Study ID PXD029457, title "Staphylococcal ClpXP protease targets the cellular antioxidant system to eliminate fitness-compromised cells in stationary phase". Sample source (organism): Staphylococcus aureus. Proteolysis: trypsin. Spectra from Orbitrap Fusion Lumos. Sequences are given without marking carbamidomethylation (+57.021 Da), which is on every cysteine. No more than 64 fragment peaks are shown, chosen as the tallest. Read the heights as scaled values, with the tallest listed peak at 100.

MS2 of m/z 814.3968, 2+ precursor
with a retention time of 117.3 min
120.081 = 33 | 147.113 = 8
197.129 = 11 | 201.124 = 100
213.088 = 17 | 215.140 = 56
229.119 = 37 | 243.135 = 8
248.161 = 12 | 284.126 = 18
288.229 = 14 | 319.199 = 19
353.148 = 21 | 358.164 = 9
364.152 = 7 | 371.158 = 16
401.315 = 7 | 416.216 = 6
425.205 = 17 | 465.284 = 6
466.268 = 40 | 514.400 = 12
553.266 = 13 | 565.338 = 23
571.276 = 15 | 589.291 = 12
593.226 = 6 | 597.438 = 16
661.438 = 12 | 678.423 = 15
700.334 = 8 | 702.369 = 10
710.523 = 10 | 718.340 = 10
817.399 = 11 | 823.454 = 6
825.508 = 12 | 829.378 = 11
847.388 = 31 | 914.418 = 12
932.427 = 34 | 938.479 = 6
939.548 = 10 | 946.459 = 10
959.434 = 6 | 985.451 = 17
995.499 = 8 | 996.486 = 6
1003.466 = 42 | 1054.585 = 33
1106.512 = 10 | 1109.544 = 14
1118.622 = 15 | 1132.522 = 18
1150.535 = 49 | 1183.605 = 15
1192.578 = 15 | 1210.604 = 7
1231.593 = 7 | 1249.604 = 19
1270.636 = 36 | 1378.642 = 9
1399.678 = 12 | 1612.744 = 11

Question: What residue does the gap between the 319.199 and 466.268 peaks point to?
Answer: Observed 147.069, residue mass 147.068, matched to phenylalanine (F).

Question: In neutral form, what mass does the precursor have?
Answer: (m/z − 1.00728) × 2 = 1626.779 Da.

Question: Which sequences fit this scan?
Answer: DLESEDNFLVFATK 99%

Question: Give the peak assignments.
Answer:
120.081	imm. F
147.113	y(1)+
201.124	a(2)+
229.119	b(2)+
248.161	y(2)+
319.199	y(3)+
358.164	b(3)+
466.268	y(4)+
565.338	y(5)+
678.423	y(6)+
1183.605	y(10)+
1270.636	y(11)+
1399.678	y(12)+

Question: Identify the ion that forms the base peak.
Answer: The ion a(2)+ gives the peak at m/z 201.124; it corresponds to the first 2 residues (DL), charge 1+, minus CO.

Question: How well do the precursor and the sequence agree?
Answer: Calculated m/z 814.3961 implies an error of +0.8 ppm.

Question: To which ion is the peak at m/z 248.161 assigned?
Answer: It is y(2)+ at m/z 248.161: the last 2 residues (TK), charge 1+.

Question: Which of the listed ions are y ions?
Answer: y1, y2, y3, y4, y5, y6, y10, y11 and y12.